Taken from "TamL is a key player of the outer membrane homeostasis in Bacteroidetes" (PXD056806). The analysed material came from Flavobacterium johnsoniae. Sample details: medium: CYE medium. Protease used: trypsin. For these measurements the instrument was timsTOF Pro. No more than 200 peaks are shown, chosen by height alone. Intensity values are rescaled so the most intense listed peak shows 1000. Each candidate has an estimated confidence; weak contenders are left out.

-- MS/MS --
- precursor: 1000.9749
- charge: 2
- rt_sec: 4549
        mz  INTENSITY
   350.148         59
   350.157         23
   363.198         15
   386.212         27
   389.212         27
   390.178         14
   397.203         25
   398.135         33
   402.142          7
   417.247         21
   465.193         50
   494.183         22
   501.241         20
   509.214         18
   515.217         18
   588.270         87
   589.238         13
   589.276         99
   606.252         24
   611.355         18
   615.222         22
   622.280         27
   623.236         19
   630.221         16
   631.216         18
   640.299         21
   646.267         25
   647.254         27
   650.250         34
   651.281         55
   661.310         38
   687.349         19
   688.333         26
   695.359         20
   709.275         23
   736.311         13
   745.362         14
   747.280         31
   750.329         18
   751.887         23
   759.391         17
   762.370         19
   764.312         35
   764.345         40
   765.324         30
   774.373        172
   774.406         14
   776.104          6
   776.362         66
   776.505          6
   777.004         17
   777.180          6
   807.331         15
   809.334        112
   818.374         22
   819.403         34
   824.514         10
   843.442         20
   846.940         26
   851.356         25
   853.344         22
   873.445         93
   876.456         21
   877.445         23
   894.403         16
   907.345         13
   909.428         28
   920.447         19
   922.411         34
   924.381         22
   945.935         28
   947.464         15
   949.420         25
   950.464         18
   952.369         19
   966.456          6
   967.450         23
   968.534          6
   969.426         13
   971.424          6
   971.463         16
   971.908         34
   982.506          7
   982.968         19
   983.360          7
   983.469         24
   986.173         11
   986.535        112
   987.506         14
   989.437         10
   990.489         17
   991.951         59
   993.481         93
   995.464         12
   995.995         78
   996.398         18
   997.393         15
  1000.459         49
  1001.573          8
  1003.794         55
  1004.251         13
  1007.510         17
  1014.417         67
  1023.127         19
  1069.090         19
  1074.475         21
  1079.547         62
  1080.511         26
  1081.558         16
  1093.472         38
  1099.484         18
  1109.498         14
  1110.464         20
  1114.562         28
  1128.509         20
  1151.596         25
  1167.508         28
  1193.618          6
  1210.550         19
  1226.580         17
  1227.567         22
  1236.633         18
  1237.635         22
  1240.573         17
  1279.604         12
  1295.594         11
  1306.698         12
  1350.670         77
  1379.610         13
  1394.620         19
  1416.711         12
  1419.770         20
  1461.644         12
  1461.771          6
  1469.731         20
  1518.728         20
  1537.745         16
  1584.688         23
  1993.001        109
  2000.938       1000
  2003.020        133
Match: LC(+57.02)GSGGGGYILGFTEDLER
Probability correct: 90%
Theoretical neutral mass: 1999.9309 Da
Share of listed intensity explained: 30%
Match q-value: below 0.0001
Protein: Mevalonate kinase (SAMN05444388_101558, A0A1M5GTC4)
Location: 278-296
Protein's organism: Flavobacterium johnsoniae
Residues whose order the peaks leave open: L1-G6, E15-D16, L17-R19
Assignments: 417.25 = y3, 589.24 = b7, 646.27 = b8, 661.31 = y5, 762.37 = y6, 809.33 = b9, 909.43 = y7, 922.41 = b10, 949.42 = y8-NH3, 966.46 = y8, 991.95 = precursor-H2O^2+, 1079.55 = y9, 1469.73 = y13, 1584.69 = b16, 2000.94 = precursor